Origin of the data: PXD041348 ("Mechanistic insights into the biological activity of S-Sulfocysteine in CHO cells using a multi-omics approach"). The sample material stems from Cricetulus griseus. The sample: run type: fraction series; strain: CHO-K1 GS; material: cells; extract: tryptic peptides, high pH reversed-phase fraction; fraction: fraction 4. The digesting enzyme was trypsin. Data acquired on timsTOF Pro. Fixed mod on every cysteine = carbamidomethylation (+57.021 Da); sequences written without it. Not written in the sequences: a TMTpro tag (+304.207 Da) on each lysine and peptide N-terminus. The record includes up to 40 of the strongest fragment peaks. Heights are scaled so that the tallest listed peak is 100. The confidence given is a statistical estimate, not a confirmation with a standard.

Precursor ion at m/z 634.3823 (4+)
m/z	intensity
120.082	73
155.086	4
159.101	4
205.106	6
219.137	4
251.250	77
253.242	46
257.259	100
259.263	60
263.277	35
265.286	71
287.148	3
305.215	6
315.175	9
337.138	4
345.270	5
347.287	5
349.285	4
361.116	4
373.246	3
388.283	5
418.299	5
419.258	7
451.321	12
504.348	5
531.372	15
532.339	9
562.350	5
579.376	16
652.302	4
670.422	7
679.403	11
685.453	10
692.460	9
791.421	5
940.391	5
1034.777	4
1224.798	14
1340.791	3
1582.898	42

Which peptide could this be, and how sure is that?
NIFLKDQDIFIQK 99%

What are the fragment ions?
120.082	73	imm F
155.086	4	?
159.101	4	?
205.106	6	?
219.137	4	?
251.250	77	?
253.242	46	?
257.259	100	?
259.263	60	?
263.277	35	?
265.286	71	?
287.148	3	?
305.215	6	cleaved tag
315.175	9	?
337.138	4	?
345.270	5	?
347.287	5	?
349.285	4	?
361.116	4	?
373.246	3	?
388.283	5	?
418.299	5	?
419.258	7	b1
451.321	12	y1
504.348	5	a2
531.372	15	?
532.339	9	b2
562.350	5	y2-NH3
579.376	16	y2
652.302	4	?
670.422	7	b6(2+)
679.403	11	b3
685.453	10	?
692.460	9	y3
791.421	5	int(KDQD)
940.391	5	?
1034.777	4	?
1224.798	14	b5
1340.791	3	?
1582.898	42	b8

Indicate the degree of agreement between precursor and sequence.
The mass error is -3.5 ppm, as the calculated m/z is 634.3845.

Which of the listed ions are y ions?
y1, y2 and y3.